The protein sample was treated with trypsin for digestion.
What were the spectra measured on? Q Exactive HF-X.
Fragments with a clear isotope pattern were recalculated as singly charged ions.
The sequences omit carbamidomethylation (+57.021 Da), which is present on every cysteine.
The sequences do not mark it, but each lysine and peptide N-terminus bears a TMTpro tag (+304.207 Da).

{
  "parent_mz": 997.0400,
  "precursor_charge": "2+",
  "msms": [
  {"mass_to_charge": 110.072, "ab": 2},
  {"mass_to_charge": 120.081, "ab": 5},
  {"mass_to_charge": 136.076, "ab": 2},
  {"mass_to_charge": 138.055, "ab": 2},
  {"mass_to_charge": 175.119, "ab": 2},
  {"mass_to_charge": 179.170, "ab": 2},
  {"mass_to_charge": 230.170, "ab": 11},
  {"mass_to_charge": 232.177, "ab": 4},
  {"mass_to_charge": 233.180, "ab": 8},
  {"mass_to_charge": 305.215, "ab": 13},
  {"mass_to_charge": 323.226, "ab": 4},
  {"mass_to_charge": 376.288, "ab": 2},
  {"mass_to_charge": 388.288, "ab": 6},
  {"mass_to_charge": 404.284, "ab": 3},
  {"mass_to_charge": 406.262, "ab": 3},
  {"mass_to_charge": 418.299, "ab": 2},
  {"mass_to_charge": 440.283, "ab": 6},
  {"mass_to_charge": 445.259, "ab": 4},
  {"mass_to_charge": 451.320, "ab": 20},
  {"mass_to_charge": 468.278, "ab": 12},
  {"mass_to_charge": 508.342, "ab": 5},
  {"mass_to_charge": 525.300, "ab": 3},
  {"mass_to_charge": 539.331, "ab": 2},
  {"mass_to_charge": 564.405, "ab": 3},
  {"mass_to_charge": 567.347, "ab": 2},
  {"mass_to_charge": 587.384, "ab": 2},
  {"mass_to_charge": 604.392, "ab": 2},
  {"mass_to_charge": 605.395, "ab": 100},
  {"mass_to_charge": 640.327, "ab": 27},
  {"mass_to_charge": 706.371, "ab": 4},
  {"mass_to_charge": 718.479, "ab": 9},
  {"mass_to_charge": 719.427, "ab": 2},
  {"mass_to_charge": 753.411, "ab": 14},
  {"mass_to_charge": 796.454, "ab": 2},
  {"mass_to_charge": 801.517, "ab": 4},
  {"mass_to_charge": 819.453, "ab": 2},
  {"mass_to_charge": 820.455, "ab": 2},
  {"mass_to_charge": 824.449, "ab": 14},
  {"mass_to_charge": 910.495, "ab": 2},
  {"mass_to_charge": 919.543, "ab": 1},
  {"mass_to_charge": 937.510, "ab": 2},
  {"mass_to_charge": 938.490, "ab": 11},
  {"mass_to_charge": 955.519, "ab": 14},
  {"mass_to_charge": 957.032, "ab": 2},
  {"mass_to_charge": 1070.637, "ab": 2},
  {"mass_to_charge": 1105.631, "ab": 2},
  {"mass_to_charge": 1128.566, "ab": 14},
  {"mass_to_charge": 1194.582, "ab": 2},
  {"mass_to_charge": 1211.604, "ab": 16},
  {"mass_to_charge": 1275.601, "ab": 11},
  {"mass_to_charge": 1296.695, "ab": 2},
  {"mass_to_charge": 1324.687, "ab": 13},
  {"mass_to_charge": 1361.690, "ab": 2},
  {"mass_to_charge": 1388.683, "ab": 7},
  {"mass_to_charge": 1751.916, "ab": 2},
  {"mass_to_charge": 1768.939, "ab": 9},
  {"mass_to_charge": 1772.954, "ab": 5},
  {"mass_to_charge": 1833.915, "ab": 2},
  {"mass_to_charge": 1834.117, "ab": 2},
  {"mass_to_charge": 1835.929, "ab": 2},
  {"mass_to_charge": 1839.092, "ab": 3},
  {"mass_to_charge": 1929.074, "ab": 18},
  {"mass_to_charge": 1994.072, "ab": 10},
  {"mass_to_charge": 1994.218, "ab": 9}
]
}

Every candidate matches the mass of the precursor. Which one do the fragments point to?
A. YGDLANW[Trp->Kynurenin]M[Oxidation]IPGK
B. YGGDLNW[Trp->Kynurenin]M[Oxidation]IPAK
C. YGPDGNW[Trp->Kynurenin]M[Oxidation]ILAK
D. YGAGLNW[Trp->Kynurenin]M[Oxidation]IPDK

A, that is, YGDLANW[Trp->Kynurenin]M[Oxidation]IPGK. b and y ions that find a matching peak: 13 for A, 4 for B, 3 for C and 3 for D.

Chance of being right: 0.90
Peaks accounted for:
y3: 605.395
b3: 640.327
y1: 451.320
b8-64: 1211.604
b7: 1128.566
b4: 753.411
b5: 824.449
b9-64: 1324.687
intact tag: 305.215
b1: 468.278
b6: 938.490
b8: 1275.601
y4: 718.479
b9: 1388.683
a1: 440.283
y2: 508.342
y5-64: 801.517
b2: 525.300
Y immonium: 136.076
y3-18: 587.384
y7-64: 1105.631
a5: 796.454
a6: 910.495